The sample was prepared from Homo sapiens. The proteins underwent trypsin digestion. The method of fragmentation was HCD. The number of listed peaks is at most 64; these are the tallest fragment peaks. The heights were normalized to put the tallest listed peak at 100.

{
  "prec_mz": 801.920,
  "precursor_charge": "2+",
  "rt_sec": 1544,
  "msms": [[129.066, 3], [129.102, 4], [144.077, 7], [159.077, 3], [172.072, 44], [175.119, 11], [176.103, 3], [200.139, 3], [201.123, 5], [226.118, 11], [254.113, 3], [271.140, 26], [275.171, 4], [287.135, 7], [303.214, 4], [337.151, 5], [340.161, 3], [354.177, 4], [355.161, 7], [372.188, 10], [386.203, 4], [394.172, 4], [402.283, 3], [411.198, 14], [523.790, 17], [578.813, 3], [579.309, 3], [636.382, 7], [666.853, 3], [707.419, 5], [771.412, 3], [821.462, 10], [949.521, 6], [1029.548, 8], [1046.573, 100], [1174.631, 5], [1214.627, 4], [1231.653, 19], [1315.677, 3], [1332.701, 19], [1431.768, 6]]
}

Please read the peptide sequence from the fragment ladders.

Neutral mass 1601.825 Da (precursor m/z 801.920, 2+).

Beginning at water plus a proton (19.018), read the y ions from the C-terminus:
y1 175.119: +156.101 = R
y2 303.214: +128.095 = K
y3 402.283: +99.069 = V
y5 636.382: +234.099 = a mass that would fit A + Y, or F + S, or H + P
y6 707.419: +71.037 = A
y7 821.462: +114.043 = N
y8 949.521: +128.059 = Q
y9 1046.573: +97.052 = P
y10 1174.631: +128.058 = Q
y11 1231.653: +57.022 = G
y12 1332.701: +101.048 = T
y13 1431.768: +99.067 = V
Step from the last y ion to MH+: 171.06 = a mass that would fit G + N

b ladder, starting at 1.007 for a proton, read from the N-terminus:
b? 172.072: +171.065 = a mass that would fit G + N
b? 271.140: +99.068 = V
b? 372.188: +101.048 = T

Putting the steps together: (171.065 Da)VTGQPQNA(234.099 Da)VKR. This is not a full sequence.

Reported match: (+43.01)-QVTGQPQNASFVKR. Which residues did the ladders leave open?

The gap of 171.065 is (+43.01)-Q, calculated 171.064.
The gap of 234.099 is SF, calculated 234.100.
Calculated mass 1601.827 Da; observed 1601.825 Da.

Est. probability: 99%
Ions assigned:
- a1, 144.08
- internal TG, 159.08
- b1, 172.07
- y1, 175.12
- internal VT, 201.12
- internal QP, 226.12
- b2-NH3, 254.11
- b2, 271.14
- internal TGQ, 287.14
- y2, 303.21
- internal PQN, 340.16
- b3-H2O, 354.18
- b3-NH3, 355.16
- b3, 372.19
- internal VTGQ, 386.20
- y3, 402.28
- b4-H2O, 411.20
- y9²⁺, 523.79
- y10-H2O²⁺, 578.81
- y10-NH3²⁺, 579.31
- y5, 636.38
- y12²⁺, 666.85
- y6, 707.42
- y7, 821.46
- y8, 949.52
- y9-NH3, 1029.55
- y9, 1046.57
- y10, 1174.63
- y11-NH3, 1214.63
- y11, 1231.65
- y12-NH3, 1315.68
- y12, 1332.70
- y13, 1431.77